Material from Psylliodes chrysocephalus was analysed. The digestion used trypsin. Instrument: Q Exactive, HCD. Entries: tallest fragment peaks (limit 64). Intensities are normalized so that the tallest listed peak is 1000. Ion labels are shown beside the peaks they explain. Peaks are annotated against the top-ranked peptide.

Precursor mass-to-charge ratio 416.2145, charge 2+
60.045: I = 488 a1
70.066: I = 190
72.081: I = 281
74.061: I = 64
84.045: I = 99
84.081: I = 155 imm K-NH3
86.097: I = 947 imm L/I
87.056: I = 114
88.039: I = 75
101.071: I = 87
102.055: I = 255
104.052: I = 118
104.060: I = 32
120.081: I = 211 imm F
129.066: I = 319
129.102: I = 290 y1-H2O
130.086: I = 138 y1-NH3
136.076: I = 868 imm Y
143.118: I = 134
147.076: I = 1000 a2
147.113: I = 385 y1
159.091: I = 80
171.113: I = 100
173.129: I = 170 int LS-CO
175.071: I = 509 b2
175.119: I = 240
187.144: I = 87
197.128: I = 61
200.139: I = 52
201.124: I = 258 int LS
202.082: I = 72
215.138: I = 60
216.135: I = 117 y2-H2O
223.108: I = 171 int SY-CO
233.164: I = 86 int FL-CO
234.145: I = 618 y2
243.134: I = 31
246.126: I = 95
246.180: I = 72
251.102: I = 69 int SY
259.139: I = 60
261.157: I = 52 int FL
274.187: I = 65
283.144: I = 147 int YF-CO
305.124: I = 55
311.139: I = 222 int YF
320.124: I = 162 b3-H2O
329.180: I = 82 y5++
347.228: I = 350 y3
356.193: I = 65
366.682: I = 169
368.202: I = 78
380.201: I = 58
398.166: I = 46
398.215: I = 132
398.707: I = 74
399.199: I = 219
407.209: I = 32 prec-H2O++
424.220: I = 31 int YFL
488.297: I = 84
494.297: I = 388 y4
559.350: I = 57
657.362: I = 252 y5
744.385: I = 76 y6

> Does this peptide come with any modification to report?
No, nothing to report.

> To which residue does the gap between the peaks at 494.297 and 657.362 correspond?
For a gap of 163.065, the match is tyrosine (Y), with residue mass 163.063.

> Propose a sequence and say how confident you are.
1. SSYFLSK | almost certain